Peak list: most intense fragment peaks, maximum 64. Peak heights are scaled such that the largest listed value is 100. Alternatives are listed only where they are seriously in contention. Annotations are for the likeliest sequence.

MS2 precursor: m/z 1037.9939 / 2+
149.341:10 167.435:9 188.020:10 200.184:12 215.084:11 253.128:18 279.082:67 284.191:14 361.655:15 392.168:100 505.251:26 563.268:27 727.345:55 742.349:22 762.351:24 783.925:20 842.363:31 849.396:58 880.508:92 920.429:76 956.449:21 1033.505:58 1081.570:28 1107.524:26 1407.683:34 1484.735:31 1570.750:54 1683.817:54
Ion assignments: y5 at 563.268, y7 +AQ at 762.351, y8 +S at 849.396, y9 +A at 920.429, y10 +L at 1033.505, y13 +C(cam)TL at 1407.683, y14 +Y at 1570.750, y15 +L at 1683.817, b2 +M(ox)M at 279.082, b3 +I at 392.168, b4 +L at 505.251, b2-CH4SO at 215.084
Proposed peptide: M(ox)MILYC(cam)TLLASAQSEAEK (65%); or MM(ox)ILYC(cam)TLLASAQSEAEK (35%)
The site of the modification is ambiguous.
Species: Homo sapiens
Neutral mass: 2073.973 Da

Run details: Organism: Homo sapiens. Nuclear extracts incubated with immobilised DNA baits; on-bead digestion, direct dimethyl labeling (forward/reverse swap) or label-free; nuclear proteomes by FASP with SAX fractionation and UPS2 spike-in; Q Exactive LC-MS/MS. Conditions of this sample: material: peripheral blood mononuclear cell nuclear extract; treatment: none (nuclear proteome); extract: nuclear extract, FASP digest; method: label-free, SAX fractionation; fraction: SAX pH 4. Digestion protease: trypsin. Ion dissociation was performed by HCD.